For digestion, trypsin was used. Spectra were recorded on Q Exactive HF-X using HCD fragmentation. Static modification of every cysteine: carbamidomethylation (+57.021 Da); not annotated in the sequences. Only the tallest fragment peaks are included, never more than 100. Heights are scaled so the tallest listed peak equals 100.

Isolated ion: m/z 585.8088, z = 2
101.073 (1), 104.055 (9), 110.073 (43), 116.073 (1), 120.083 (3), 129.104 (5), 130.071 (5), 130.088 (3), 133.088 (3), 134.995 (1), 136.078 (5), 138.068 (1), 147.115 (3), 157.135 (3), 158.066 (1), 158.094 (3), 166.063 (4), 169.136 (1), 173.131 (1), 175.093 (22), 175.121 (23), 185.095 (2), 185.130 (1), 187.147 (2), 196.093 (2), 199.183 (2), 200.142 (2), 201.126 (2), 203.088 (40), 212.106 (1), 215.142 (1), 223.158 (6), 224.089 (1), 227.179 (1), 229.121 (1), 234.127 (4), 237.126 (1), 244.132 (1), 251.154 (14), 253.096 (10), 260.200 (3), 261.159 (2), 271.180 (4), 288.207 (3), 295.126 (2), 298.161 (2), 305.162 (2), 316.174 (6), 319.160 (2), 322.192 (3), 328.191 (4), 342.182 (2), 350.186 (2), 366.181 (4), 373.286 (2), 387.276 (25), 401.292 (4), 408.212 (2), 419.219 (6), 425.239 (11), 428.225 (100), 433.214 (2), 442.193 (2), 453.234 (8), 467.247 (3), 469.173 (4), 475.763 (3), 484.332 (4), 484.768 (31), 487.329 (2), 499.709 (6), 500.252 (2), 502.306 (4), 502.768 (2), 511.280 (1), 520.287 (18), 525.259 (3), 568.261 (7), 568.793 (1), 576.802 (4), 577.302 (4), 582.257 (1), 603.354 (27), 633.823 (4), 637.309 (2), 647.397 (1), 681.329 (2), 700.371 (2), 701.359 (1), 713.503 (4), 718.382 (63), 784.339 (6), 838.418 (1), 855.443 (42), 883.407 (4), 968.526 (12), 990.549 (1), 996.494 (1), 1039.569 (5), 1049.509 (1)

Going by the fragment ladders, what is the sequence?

The precursor ion (m/z 585.8088, charge 2+) has a neutral mass of 1169.603 Da.

Take water plus a proton (19.018) as the start and read the y series from the C-terminus:
y1 175.121: +156.103 = R
y2 288.207: +113.086 = L/I
y3 387.276: +99.069 = V
y4 502.306: +115.030 = D
y5 603.354: +101.048 = T
y6 718.382: +115.028 = D
y7 855.443: +137.061 = H
y8 968.526: +113.083 = L/I
y9 1039.569: +71.043 = A
Between the last y ion and the whole peptide (MH+): 131.04 = M

b ladder, starting at 1.007 for a proton, read from the N-terminus:
b2 203.088: +202.081 = a gap that fits A + M, or T + T (order open)
b3 316.174: +113.086 = L/I
b4 453.234: +137.060 = H
b5 568.261: +115.027 = D
b7 784.339: +216.078 = a gap that fits D + T, or E + S (order open)
b8 883.407: +99.068 = V
b9 996.494: +113.087 = L/I
Final b -> MH+ less water: 156.11 = R

Record: peptide MALHDTDVLR, matched; mass 1169.586 Da, calculated. The mass differences alone cannot distinguish L from I.

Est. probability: 99%
Peak assignments:
- Imm-M, 104.06
- Imm-H, 110.07
- internal AL-CO, 157.14
- y1-NH3, 158.09
- a2, 175.09
- y1, 175.12
- internal AL, 185.13
- b2, 203.09
- internal LH-CO, 223.16
- internal LH, 251.15
- internal HD, 253.10
- y2-NH3, 271.18
- y2, 288.21
- b3-H2O, 298.16
- b3, 316.17
- internal ALH, 322.19
- internal DVL, 328.19
- internal LHD, 366.18
- y3, 387.28
- y7-H2O 2+, 419.22
- a4, 425.24
- y7 2+, 428.23
- b4, 453.23
- internal HDTD, 469.17
- y8-H2O 2+, 475.76
- y8 2+, 484.77
- y4, 502.31
- y9-H2O 2+, 511.28
- y9 2+, 520.29
- b5, 568.26
- p-H2O 2+, 576.80
- p-H2O 2+ 13C, 577.30
- y5, 603.35
- y6-H2O, 700.37
- y6-NH3, 701.36
- y6, 718.38
- b7, 784.34
- y7-NH3, 838.42
- y7, 855.44
- b8, 883.41
- y8, 968.53
- b9, 996.49
- y9, 1039.57